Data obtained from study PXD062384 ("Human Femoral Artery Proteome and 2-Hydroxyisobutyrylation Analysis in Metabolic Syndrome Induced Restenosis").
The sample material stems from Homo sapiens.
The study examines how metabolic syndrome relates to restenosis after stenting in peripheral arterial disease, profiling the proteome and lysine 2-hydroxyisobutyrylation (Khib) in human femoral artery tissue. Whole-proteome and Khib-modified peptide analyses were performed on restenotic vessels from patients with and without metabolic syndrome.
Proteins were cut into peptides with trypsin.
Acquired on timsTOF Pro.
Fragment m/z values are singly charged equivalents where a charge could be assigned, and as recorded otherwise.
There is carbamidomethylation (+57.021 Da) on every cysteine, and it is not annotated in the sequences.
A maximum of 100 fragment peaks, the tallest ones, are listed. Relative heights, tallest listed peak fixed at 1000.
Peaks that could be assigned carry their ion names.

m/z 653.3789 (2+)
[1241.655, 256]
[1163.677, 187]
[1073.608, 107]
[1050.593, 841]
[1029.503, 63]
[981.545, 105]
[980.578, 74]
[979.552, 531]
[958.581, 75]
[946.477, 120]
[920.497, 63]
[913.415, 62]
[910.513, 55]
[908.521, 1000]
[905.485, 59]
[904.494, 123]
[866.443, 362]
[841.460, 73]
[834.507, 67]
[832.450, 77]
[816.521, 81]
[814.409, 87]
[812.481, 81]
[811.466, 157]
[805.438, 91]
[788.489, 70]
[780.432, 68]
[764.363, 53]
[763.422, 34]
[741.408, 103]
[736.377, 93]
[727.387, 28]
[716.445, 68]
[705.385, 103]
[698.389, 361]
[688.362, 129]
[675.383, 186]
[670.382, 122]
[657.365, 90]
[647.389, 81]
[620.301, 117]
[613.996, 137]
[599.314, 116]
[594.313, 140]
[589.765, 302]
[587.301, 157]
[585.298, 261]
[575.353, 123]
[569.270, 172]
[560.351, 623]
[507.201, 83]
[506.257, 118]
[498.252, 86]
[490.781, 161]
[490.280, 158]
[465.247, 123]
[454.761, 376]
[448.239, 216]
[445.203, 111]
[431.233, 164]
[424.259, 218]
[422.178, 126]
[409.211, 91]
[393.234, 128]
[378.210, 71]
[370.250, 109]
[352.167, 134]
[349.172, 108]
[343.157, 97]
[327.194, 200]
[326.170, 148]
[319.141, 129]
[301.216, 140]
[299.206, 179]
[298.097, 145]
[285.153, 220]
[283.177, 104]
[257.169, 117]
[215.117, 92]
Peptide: no peptide assigned